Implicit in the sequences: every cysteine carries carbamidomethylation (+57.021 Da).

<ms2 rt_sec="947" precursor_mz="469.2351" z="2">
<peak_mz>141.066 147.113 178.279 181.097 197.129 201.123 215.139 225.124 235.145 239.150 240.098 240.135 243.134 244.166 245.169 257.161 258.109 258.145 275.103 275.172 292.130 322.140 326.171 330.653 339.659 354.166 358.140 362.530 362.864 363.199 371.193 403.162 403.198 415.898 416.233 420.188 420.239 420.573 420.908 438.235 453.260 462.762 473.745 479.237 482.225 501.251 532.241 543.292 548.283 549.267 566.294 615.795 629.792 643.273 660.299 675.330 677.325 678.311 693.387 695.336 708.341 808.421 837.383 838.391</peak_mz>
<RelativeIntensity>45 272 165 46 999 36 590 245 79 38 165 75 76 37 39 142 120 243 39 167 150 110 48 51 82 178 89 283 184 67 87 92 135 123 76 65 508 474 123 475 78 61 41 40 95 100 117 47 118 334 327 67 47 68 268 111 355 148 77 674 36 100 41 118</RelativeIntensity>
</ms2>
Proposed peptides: {"ELEQYQK": "99%"}
Mods: none | Mass error: +0.4 ppm | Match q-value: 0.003 | Observed mass: 936.456 Da
Peaks accounted for:
147.113 → y1
215.139 → a2
225.124 → b2-H2O
240.098 → internal EQ-H2O
243.134 → b2
257.161 → y2-H2O
258.109 → internal EQ
258.145 → y2-NH3
275.172 → y2
292.130 → internal QY
339.659 → y5-NH3^2
354.166 → b3-H2O
371.193 → internal LEQ
420.188 → internal QYQ
438.235 → y3
482.225 → b4-H2O
548.283 → y4-H2O
549.267 → y4-NH3
566.294 → y4
677.325 → y5-H2O
678.311 → y5-NH3
695.336 → y5
808.421 → y6

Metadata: Organisms in this study: Homo sapiens and Mus musculus. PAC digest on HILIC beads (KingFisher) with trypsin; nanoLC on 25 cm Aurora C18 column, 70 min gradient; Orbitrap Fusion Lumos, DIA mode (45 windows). Sample details: genotype: JMJD5 wild type. Protein digestion was performed with trypsin. The peptide ions were fragmented by HCD; the mass spectrometer was Orbitrap Fusion Lumos.